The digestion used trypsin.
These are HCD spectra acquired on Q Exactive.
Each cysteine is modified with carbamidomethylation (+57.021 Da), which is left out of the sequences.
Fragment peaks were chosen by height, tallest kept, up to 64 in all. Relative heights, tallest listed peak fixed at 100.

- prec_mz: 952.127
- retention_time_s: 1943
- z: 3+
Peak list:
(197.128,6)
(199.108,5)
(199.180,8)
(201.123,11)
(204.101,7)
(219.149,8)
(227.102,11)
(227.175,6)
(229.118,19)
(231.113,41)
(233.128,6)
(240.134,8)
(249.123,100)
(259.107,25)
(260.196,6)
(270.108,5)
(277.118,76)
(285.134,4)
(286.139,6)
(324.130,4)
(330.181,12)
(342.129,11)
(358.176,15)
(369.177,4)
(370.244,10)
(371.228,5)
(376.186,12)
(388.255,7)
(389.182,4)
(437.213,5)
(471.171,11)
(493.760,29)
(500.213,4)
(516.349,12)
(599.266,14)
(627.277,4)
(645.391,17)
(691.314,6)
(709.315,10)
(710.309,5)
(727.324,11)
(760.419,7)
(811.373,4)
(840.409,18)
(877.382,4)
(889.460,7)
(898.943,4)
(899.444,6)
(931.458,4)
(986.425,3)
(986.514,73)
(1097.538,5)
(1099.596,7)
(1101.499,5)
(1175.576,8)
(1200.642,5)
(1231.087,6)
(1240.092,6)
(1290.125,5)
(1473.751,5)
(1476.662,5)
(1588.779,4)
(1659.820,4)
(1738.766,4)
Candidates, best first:
1) EFVEGTFTFHADLCTLPEDEKQIK (confidence 0.99)
Monoisotopic mass: 2853.3531 Da
Explained intensity: 74%
Cleavages seen: 16 of 23
Observed mass: 2853.359 Da
Peaks accounted for: 199.108 (int. PE-CO) | 201.123 (int. VE-CO) | 227.102 (int. PE) | 229.118 (int. VE) | 249.123 (a2) | 259.107 (b2-H2O) | 260.196 (y2) | 277.118 (b2) | 285.134 (int. FH) | 286.139 (int. VEG) | 324.130 (int. HAD) | 342.129 (int. PED) | 358.176 (b3-H2O) | 370.244 (y3-H2O) | 371.228 (y3-NH3) | 376.186 (b3) | 388.255 (y3) | 437.213 (int. HADL) | 471.171 (int. PEDE) | 493.760 (y8++) | 516.349 (y4) | 599.266 (int. PEDEK) | 645.391 (y5) | 727.324 (int. PEDEKQ) | 760.419 (y6) | 889.460 (y7) | 898.943 (y15++) | 899.444 (y15++ isotope) | 986.514 (y8) | 1099.596 (y9) | 1175.576 (y20++) | 1200.642 (y10) | 1231.087 (y21-H2O++) | 1240.092 (y21++) | 1473.751 (y12) | 1588.779 (y13) | 1659.820 (y14)